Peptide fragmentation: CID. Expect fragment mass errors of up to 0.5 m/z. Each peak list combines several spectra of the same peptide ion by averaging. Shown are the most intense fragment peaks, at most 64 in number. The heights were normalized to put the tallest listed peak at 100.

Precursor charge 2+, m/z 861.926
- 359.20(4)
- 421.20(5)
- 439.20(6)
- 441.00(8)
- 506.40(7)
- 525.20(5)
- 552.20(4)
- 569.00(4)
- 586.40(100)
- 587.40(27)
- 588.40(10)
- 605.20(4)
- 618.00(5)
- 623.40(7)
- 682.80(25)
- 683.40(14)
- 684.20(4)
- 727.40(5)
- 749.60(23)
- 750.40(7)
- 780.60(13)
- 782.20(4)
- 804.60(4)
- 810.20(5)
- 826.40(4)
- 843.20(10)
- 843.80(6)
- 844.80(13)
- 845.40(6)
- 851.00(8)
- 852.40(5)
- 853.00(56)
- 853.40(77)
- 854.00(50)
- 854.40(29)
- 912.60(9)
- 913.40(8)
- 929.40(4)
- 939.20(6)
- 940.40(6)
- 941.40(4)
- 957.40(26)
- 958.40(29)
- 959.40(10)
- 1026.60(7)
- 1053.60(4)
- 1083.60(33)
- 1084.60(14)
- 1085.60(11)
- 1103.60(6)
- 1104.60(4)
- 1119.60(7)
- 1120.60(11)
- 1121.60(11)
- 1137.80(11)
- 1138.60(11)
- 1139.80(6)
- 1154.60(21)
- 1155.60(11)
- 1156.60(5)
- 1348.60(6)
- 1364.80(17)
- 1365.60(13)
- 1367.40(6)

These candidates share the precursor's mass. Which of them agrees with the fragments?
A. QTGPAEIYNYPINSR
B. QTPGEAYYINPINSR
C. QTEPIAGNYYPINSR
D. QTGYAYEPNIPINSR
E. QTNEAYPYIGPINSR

The answer is C. Matches among the b and y ions: 5 for A, 3 for B, 11 for C, 3 for D and 3 for E.

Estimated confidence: 99%
Marked peaks: 586.40: y5+; 853.40: precursor-H2O++; 1083.60: y9+; 587.40: y5+ M+1; 682.80: y12++; 749.60: y6+; 1154.60: y10+; 1364.80: y12+; 1084.60: y9+ M+1; 1155.60: y10+ M+1; 1120.60: b10-NH3+; 912.60: y7+; 1026.60: y8+; 1119.60: b10-H2O+; 750.40: y6+ M+1; 623.40: b6-NH3+; 439.20: b4-NH3+; 552.20: b5-NH3+